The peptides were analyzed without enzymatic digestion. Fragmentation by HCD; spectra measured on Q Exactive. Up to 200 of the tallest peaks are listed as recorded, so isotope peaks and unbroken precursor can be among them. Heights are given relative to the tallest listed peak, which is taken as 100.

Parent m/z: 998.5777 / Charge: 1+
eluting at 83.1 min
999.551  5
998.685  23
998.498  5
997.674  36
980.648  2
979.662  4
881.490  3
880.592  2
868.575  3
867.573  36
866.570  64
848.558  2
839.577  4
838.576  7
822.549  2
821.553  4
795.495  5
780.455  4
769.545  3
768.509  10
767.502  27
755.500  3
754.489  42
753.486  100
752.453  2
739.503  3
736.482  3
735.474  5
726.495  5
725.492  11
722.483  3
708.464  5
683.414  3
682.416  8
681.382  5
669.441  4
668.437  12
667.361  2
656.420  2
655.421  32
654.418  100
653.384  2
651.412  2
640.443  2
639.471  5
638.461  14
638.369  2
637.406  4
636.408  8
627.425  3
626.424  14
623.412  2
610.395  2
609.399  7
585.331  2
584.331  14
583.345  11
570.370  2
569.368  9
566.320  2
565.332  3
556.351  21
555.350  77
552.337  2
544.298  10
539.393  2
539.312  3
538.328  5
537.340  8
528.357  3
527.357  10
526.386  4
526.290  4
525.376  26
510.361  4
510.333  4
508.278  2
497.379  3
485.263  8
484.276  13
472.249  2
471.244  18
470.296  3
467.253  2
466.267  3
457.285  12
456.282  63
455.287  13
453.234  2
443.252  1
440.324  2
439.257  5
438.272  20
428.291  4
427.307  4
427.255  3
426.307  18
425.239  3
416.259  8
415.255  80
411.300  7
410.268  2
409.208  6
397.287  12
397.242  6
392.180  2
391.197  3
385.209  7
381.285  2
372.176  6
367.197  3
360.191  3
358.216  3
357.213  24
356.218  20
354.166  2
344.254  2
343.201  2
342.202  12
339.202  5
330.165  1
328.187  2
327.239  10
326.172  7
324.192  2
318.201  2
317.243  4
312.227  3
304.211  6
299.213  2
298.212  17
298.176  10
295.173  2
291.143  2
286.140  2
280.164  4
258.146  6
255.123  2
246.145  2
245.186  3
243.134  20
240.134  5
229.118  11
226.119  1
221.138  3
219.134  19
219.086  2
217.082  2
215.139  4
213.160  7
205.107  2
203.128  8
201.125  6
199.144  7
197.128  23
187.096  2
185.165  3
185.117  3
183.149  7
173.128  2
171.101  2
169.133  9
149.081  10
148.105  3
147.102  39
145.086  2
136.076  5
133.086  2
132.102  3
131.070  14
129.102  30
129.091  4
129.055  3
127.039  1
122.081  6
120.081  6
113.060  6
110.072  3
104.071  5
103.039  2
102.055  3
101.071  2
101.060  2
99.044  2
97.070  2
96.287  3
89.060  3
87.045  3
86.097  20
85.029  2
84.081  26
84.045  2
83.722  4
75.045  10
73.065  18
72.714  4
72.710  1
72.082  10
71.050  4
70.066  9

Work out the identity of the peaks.
mz,ion
219.134,y2
318.201,y3
415.255,y4
544.298,y5
243.134,b2
356.218,b3
455.287,b4
584.331,b5
681.382,b6
780.455,b7
881.490,b8
201.125,y2-H2O
397.242,y4-H2O
526.290,y5-H2O
566.320,b5-H2O
215.139,a2
653.384,a6
752.453,a7
70.066,immonium P
72.082,immonium V
84.045,immonium E-H2O
86.097,immonium L/I
102.055,immonium E
416.259,y4 iso1
585.331,b5 iso1

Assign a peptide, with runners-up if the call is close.
LEIVEPVTV (prob. 99%)

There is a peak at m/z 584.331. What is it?
The ion b5 accounts for m/z 584.331: the first 5 residues (LEIVE), charge 1+.